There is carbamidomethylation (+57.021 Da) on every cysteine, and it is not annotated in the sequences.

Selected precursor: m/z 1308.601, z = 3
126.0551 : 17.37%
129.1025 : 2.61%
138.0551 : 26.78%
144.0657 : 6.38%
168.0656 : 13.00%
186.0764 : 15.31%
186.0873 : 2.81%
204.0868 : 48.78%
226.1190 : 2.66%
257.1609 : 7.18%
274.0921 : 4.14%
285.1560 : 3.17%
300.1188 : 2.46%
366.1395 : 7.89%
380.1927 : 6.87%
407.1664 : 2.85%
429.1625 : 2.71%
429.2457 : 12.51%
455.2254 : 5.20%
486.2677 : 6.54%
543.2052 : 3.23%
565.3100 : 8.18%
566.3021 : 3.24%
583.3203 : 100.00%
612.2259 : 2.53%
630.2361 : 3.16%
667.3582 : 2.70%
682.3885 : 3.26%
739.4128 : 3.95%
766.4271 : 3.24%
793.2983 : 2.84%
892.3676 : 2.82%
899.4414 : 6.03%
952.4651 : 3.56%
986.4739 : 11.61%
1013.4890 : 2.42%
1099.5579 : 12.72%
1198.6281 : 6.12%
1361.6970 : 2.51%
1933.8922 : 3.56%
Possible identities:
1. AGGVESCFLSCPAHTLFVPDSENSYVLSCGVPGPQGK (0.90)
Mods: only the fixed ones
Share of listed intensity explained: 54%
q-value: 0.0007
Source protein: Signal peptide, CUB and EGF-like domain-containing protein 1 (SCUBE1, Q8IWY4)
Location: 424-460
Taxon: Homo sapiens
Neutral mass: 3922.781 Da
Peak identities:
126.0551 : 17.37% <none>
129.1025 : 2.61% <y1-H2O>
138.0551 : 26.78% <none>
144.0657 : 6.38% <none>
168.0656 : 13.00% <none>
186.0764 : 15.31% <none>
186.0873 : 2.81% <b3>
204.0868 : 48.78% <none>
226.1190 : 2.66% <int(PQ)>
257.1609 : 7.18% <a4>
274.0921 : 4.14% <none>
285.1560 : 3.17% <b4>
300.1188 : 2.46% <int(PDS)>
366.1395 : 7.89% <none>
380.1927 : 6.87% <int(PGPQ)>
407.1664 : 2.85% <none>
429.1625 : 2.71% <int(PDSE)>
429.2457 : 12.51% <y4>
455.2254 : 5.20% <none>
486.2677 : 6.54% <y5>
543.2052 : 3.23% <int(PDSEN)>
565.3100 : 8.18% <none>
566.3021 : 3.24% <none>
583.3203 : 100.00% <y6>
612.2259 : 2.53% <none>
630.2361 : 3.16% <int(PDSENS)>
667.3582 : 2.70% <int(PAHTLF)>
682.3885 : 3.26% <y7>
739.4128 : 3.95% <y8>
766.4271 : 3.24% <none>
793.2983 : 2.84% <none>
892.3676 : 2.82% <none>
899.4414 : 6.03% <y9>
952.4651 : 3.56% <none>
986.4739 : 11.61% <y10>
1013.4890 : 2.42% <none>
1099.5579 : 12.72% <y11>
1198.6281 : 6.12% <y12>
1361.6970 : 2.51% <y13>
1933.8922 : 3.56% <b18>

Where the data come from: This sample is of Homo sapiens origin. Spatial proteomics of human lumbar intervertebral discs from a young and an aged cadaver, sampling 11 locations (outer and inner annulus fibrosus, nucleus pulposus and transition zone) across three disc levels to build a reference proteome and describe age-related changes. Conditions of this sample: material: intervertebral disc; extract: 4M guanidine hydrochloride extract, tryptic peptides; fraction: high pH reversed-phase fraction 2. Protease for the digest: trypsin. The spectra come from Orbitrap Fusion Lumos, and fragmentation was by HCD.